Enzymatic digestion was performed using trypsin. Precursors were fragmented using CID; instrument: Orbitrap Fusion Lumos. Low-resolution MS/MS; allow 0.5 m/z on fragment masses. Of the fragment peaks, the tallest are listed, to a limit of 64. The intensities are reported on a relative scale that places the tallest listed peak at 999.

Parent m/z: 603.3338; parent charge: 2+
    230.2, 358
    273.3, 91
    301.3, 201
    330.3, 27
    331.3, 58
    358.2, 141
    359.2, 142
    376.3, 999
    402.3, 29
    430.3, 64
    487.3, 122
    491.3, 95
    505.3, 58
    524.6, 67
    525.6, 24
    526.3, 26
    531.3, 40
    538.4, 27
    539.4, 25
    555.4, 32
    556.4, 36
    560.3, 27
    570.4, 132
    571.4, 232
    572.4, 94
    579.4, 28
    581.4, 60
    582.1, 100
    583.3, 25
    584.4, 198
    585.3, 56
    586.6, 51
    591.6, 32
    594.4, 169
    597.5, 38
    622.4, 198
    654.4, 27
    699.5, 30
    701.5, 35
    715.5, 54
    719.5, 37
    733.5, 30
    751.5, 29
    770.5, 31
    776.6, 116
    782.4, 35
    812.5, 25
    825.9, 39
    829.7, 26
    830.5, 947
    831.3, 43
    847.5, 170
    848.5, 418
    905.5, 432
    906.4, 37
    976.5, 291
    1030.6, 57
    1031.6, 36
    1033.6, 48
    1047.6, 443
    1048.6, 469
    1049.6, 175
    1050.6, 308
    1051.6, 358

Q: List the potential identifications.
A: [TMT6plex]-AGPEMDK[TMT6plex]
Probability correct: 99%
Next best: -

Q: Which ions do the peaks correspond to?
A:
273.3 a1
301.3 b1
330.3 a2
358.2 b2
359.2 y1-NH3
376.3 y1
491.3 y2
556.4 a4
584.4 b4
585.3 b4 iso1
594.4 precursor-H2O^2
622.4 y3
715.5 b5
733.5 y4-H2O
751.5 y4
812.5 b6-H2O
830.5 b6
831.3 b6 iso1
848.5 y5
905.5 y6
906.4 y6 iso1

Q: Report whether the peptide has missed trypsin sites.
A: There are none.

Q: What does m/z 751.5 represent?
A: For m/z 751.5, the assignment is y4: the last 4 residues (EMDK), charge 1+.